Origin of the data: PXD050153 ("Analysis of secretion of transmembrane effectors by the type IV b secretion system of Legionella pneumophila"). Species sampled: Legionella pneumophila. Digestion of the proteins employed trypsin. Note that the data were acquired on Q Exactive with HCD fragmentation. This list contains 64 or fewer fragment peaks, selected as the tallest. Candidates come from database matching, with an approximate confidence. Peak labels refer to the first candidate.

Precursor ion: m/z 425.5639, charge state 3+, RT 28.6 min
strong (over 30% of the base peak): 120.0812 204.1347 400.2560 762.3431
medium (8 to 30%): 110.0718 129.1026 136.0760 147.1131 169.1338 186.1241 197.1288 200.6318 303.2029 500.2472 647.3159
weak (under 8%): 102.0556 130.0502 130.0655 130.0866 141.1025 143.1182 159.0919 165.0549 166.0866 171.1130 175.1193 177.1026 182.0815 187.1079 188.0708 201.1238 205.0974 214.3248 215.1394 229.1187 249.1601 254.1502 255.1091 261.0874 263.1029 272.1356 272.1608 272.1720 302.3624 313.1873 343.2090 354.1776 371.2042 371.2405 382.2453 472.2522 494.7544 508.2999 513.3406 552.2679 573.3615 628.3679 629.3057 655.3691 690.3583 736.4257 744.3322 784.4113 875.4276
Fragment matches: {"102.0556": "imm. E", "120.0812": "imm. F", "129.1026": "y1-H2O", "130.0866": "y1-NH3", "147.1131": "y1", "169.1338": "internal PV-CO", "177.1026": "b3-H2O^2", "186.1241": "y2-H2O", "187.1079": "y2-NH3", "197.1288": "internal PV", "200.6318": "y4^2", "201.1238": "internal VE-CO", "204.1347": "y2", "229.1187": "internal VE", "254.1502": "internal PVG", "255.1091": "b2-NH3", "263.1029": "internal FD", "272.1356": "b2", "303.2029": "y3", "343.2090": "a3", "354.1776": "b3-NH3", "371.2042": "b3", "382.2453": "y4-H2O", "400.2560": "y4", "472.2522": "a4", "500.2472": "b4", "513.3406": "y5", "628.3679": "y6", "629.3057": "b5-H2O", "647.3159": "b5", "744.3322": "b6-H2O", "762.3431": "b6", "875.4276": "b7"}
Leading candidate: DRVEFDIPVGK [0.99]
Error: +2.5 ppm
Share of listed intensity explained: 80%
Cleavages seen: 9 of 10
Specificity: one end was not made by the enzyme
Stretches of unproven order: D1-R2